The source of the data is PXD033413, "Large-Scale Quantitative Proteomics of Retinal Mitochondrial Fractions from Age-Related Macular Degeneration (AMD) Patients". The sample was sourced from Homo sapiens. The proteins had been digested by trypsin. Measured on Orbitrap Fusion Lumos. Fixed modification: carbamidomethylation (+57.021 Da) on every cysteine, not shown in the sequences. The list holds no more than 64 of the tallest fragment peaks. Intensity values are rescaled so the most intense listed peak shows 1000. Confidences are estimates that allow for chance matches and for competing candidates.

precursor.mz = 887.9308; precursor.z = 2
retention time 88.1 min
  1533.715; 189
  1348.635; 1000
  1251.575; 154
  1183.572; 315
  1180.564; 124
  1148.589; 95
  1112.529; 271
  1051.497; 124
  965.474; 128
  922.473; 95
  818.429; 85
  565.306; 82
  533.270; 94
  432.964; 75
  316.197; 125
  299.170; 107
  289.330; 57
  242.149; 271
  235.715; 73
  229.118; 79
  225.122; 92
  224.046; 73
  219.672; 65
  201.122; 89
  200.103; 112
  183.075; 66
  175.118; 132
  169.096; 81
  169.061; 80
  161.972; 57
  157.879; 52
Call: LQGQPAEEIFESVGDR
How sure: firm, 99%
Alternatives: none found
Mods: none | Backbone bonds with an ion: 9 of 15 | Taxon: Homo sapiens | Peptide ends: one end was not made by the enzyme
Fragment ions:
* 169.096 = internal-PA
* 175.118 = y1
* 225.122 = b2-17
* 242.149 = b2
* 299.170 = b3
* 533.270 = y5
* 922.473 = y8
* 1051.497 = y9
* 1180.564 = y10
* 1251.575 = y11
* 1348.635 = y12
* 1533.715 = y14